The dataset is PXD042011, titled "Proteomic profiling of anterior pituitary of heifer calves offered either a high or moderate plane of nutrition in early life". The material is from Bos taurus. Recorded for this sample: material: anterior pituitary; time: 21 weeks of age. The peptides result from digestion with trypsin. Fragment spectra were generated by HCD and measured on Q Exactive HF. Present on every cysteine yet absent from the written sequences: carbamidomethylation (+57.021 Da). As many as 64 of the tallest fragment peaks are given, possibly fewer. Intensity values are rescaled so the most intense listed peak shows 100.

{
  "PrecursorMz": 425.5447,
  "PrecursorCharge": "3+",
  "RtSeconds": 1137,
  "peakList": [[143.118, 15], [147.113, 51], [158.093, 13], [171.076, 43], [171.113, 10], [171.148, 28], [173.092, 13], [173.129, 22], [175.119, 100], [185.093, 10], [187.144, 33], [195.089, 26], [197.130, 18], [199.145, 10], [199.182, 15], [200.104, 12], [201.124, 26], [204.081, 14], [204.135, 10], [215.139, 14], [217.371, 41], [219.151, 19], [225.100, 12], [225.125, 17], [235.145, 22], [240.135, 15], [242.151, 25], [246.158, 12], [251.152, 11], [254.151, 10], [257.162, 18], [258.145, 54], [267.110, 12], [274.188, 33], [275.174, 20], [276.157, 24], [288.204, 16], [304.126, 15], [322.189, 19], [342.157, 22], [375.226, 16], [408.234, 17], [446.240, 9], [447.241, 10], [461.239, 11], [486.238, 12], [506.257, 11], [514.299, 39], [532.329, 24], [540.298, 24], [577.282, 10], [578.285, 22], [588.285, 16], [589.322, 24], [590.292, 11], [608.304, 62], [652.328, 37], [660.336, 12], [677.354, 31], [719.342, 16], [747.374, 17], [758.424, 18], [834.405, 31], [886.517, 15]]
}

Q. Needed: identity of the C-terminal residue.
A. K, lysine.

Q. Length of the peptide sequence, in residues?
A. Residues: 12.

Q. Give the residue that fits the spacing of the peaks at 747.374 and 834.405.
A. Difference 87.031, in line with serine (S) (residue mass 87.032).

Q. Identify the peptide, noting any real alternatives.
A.
* VFGHSSGPMVEK (0.99)

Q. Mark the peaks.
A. y1 (147.113); a2 (219.151); y2-H2O (258.145); y2 (276.157); y3 (375.226); y9(2+) (486.238); y4 (506.257); y11(2+) (588.285); y6 (660.336); y7 (747.374); y8 (834.405)

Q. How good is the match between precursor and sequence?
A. The error is -0.2 ppm, given a calculated m/z of 425.5448.

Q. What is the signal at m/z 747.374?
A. It is y7 at m/z 747.374: the last 7 residues (SGPMVEK), charge 1+.